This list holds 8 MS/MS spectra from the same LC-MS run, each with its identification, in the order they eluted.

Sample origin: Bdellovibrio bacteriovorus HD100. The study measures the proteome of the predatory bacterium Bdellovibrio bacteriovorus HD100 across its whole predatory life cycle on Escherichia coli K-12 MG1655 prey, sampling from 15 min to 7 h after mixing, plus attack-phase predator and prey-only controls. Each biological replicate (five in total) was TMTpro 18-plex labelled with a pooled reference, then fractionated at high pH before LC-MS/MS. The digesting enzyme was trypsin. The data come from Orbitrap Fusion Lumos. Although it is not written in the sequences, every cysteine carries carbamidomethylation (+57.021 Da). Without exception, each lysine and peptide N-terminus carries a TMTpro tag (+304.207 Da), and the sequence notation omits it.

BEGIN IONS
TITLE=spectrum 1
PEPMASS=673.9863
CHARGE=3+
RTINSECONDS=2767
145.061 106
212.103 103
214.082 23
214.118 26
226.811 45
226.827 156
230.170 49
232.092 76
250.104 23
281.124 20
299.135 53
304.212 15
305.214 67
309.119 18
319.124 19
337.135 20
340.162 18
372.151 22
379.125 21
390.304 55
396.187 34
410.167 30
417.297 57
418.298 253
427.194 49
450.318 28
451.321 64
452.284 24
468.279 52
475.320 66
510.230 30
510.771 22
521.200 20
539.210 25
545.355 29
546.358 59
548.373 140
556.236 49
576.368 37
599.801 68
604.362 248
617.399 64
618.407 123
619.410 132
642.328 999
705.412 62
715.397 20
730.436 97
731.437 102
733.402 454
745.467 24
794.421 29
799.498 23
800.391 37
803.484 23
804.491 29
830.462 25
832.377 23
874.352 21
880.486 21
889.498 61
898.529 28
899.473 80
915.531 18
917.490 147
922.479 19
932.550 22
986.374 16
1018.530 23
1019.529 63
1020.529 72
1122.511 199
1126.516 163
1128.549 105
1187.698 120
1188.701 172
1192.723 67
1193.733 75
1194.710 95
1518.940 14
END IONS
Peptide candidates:
1) LGEEPSPNPSNQESSGS, confident, 99%
Mods: only the fixed ones
Theoretical neutral mass: 2018.9353 Da
Matched intensity: 34%
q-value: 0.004
Source protein: Putative sporulation protein R (Bd0231, Q6MR68)
Order not fixed by the main ion series: P7-E13, S15-S17
Labelled peaks:
733.402: b4
418.298: b1
604.362: b3
917.490: b6
145.061: y2-H2O
899.473: b6-H2O
232.092: y3-H2O
305.214: intact tag
475.320: b2
705.412: a4
889.498: a6
390.304: a1
299.135: SPN internal
427.194: PSNQ internal
556.236: PSNQE internal
576.368: a3
396.187: PSPN internal
510.230: PNPSN internal
830.462: b5
250.104: y3
372.151: NQE internal
874.352: y9-H2O
337.135: y4
281.124: SPN-H2O internal
715.397: b4-H2O
319.124: y4-H2O

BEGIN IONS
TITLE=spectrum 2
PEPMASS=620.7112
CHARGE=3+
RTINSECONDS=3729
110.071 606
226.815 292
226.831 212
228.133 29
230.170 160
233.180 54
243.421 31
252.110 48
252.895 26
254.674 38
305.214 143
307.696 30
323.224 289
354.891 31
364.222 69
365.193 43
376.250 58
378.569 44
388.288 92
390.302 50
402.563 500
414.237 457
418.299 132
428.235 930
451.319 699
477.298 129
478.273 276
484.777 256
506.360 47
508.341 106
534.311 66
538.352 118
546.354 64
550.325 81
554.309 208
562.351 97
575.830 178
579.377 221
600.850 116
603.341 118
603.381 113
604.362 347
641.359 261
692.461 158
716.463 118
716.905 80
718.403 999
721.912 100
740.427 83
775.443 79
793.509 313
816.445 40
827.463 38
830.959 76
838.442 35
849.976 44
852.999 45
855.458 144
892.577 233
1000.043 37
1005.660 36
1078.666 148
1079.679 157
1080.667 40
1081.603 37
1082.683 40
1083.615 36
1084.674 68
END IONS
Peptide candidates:
1) AIDNHLVTLQK, confident, 99%
Mods: only the fixed ones
Theoretical neutral mass: 1859.1126 Da
Matched intensity: 51%
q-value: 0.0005
Source protein: DUF4337 domain-containing protein (Bd2881, Q6MJA0)
Order not fixed by the main ion series: I2-D3
Labelled peaks:
718.403: b4
428.235: b5²⁺
451.319: y1
110.071: imm. H
604.362: b3
793.509: y4
484.777: b6²⁺
892.577: y5
579.377: y2
575.830: b8-H2O²⁺
692.461: y3
855.458: b5
305.214: intact tag
562.351: y2-NH3
534.311: b7²⁺
376.250: b1
252.110: NH internal
365.193: NHL internal
827.463: a5
1005.660: y6
838.442: b5-NH3

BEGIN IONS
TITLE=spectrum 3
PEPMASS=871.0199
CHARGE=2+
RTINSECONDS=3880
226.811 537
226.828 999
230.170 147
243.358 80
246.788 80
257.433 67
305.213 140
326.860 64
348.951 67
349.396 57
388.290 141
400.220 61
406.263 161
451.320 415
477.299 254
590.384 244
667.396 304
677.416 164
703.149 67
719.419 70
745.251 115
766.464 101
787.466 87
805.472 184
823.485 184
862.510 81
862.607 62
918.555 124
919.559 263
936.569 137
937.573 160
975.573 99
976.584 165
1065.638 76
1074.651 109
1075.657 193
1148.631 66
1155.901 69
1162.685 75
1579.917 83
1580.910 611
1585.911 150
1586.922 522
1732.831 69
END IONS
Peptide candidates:
1) TALSQLGVSEK, confident, 99%
Mods: only the fixed ones
Theoretical neutral mass: 1740.0278 Da
Matched intensity: 38%
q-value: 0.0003
Source protein: EcxA zinc-binding domain-containing protein (Bd3137, Q6MIL8)
Order not fixed by the main ion series: S9-E10
Labelled peaks:
451.320: y1
667.396: y3
477.299: b2
590.384: b3
805.472: b5
823.485: y5
677.416: b4
406.263: b1
937.573: y6+i
305.213: intact tag
936.569: y6
918.555: b6
1074.651: b8
766.464: y4
975.573: b7
787.466: b5-H2O
862.510: precursor-NH3²⁺
400.220: ALSQ internal

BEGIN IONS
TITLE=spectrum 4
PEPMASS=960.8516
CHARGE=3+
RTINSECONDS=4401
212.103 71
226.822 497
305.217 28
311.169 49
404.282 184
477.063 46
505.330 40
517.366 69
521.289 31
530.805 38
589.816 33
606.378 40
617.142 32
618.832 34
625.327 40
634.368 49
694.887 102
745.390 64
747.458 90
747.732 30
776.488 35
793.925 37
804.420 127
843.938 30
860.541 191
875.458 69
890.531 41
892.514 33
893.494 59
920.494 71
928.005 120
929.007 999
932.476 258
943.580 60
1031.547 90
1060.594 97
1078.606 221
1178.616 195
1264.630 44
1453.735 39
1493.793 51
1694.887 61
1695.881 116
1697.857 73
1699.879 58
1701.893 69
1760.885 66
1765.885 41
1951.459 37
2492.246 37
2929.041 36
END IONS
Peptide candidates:
1) VIGTTNSTPNVSGAVFVGAPTSTVSGR, fairly confident, 90%
Mods: only the fixed ones
Theoretical neutral mass: 2879.5313 Da
Matched intensity: 30%
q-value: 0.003
Source protein: Fibronectin type-III domain-containing protein (Bd3028, Q6MIW7)
Order not fixed by the main ion series: G3-T5, S7-T8, P9-V15, P20-R27
Labelled peaks:
932.476: y10
1078.606: b8
1178.616: y12
404.282: b1
804.420: y8
1060.594: b8-H2O
1031.547: y11
875.458: y9
517.366: b2
311.169: PNV internal
890.531: b6
776.488: b5
589.816: y12²⁺
305.217: intact tag

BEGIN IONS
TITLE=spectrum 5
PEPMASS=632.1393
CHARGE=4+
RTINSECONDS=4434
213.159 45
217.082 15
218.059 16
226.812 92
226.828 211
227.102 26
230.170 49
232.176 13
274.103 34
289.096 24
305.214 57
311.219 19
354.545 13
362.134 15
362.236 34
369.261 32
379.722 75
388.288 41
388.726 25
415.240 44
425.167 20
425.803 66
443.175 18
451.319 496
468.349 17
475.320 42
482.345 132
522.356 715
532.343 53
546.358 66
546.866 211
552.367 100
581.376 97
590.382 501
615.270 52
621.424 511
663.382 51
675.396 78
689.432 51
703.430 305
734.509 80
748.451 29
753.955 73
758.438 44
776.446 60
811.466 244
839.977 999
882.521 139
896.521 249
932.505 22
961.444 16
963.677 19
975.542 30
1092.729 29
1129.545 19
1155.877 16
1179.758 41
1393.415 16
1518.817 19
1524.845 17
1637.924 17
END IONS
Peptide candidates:
1) KLIESPETDGLIVAK, confident, 99%
Mods: only the fixed ones
Theoretical neutral mass: 2524.5298 Da
Matched intensity: 76%
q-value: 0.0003
Source protein: Hydroxymethylbilane synthase (hemC, Q6MHU0)
Order not fixed by the main ion series: P6-E7
Labelled peaks:
839.977: b10²⁺
522.356: y2
621.424: y3
590.382: b5²⁺
451.319: y1
703.430: b7²⁺
896.521: b11²⁺
811.466: b9²⁺
546.866: b4²⁺
482.345: b3²⁺
581.376: b5-H2O²⁺
734.509: y4
753.955: b8²⁺
425.803: b2²⁺
305.214: intact tag
213.159: IV internal
1179.758: b5
274.103: TDG internal
369.261: b1²⁺
1092.729: b4
227.102: PE internal
963.677: b3
311.219: y3²⁺
443.175: ESPE internal
217.082: ES internal

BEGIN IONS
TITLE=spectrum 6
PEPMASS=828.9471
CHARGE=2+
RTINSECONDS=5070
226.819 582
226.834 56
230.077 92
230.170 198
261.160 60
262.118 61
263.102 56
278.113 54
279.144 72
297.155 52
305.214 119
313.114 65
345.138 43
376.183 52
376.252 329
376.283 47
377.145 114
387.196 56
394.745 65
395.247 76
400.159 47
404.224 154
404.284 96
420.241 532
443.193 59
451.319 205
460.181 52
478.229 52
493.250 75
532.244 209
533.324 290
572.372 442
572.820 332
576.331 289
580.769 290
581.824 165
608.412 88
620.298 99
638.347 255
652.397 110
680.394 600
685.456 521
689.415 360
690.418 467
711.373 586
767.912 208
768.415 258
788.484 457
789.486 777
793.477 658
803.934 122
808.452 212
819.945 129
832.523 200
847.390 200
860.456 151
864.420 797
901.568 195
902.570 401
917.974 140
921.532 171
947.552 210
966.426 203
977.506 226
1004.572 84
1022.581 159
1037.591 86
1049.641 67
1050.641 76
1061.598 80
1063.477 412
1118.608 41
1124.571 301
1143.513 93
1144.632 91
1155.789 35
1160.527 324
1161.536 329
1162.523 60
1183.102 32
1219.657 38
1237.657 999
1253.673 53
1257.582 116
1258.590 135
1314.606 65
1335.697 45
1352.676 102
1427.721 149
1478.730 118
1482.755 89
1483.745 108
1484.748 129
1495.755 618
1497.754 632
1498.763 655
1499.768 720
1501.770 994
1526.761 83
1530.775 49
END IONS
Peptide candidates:
1) DLFLPFSEQTR, confident, 99%
Mods: only the fixed ones
Theoretical neutral mass: 1655.8844 Da
Matched intensity: 24%
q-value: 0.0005
Source protein: Nucleic acid binding protein (Bd1395, Q6MN66)
Order not fixed by the main ion series: P5-F6, S7-E8, Q9-R11
Labelled peaks:
1237.657: y10
864.420: y7
793.477: b4
680.394: b3
420.241: b1
1124.571: y9
533.324: b2
977.506: y8
847.390: y7-NH3
404.224: y3
819.945: precursor-H2O²⁺
305.214: intact tag
652.397: a3
620.298: y5
1037.591: b6
387.196: y3-NH3
1253.673: b8
345.138: SEQ internal

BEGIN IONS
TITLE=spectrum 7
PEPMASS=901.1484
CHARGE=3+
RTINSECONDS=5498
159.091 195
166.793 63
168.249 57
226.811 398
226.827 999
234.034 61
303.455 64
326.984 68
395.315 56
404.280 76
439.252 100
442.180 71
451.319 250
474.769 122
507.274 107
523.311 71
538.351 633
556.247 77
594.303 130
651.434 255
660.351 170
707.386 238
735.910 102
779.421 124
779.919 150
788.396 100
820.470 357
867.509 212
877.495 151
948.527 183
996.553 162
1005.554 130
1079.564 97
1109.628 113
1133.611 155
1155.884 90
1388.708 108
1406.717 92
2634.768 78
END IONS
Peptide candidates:
1) SDSLLGAGQWSWLESELSK, confident, 99%
Mods: only the fixed ones
Theoretical neutral mass: 2700.4256 Da
Matched intensity: 52%
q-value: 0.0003
Source protein: PhoD-like phosphatase metallophosphatase domain-containing protein (Bd2384, Q6MKK4)
Order not fixed by the main ion series: S1-D2, W10-S11, S15-E16
Labelled peaks:
538.351: y2
820.470: b5
651.434: y3
451.319: y1
707.386: b4
867.509: y5
159.091: imm. W
948.527: b7
996.553: y6
1133.611: b9
877.495: b6
1005.554: b8
594.303: b3
1109.628: y7
1388.708: b11-H2O
507.274: b2
1406.717: b11

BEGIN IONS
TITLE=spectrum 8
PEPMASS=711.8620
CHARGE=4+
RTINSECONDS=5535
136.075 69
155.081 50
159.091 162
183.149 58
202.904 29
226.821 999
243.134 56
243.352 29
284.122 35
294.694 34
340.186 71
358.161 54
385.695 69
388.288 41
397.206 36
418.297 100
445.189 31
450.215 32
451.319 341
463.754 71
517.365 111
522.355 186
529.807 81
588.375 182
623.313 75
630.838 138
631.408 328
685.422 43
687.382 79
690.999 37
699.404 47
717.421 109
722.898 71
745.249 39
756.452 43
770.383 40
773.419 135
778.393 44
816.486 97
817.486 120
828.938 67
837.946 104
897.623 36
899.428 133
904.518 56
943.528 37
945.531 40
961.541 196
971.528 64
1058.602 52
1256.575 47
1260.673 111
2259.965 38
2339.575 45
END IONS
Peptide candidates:
1) M[+15.9949]GNFELEDLMTSALTDAYAK, fairly confident, 90%
Mods: oxidation on M1
Theoretical neutral mass: 2843.4218 Da
Matched intensity: 18%
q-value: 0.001
Source protein: AtoB protein (atoB, Q6MQQ6)
Order not fixed by the main ion series: M1-N3, L6-D8, L9-D16
Labelled peaks:
451.319: y1
522.355: y2
899.428: b5
623.313: b3
136.075: imm. Y
1256.575: b8
685.422: y3
756.452: y4
770.383: b4
Probable second peptide in the scan: LVNWSGPLETAISDLEVEHK (4+, m/z 712.14): b2 517.365, y2 588.375, b3 631.408, y3 717.421, y4 816.486, b4 817.486, b5 904.518, y5 945.531, b6 961.541, y8 1260.673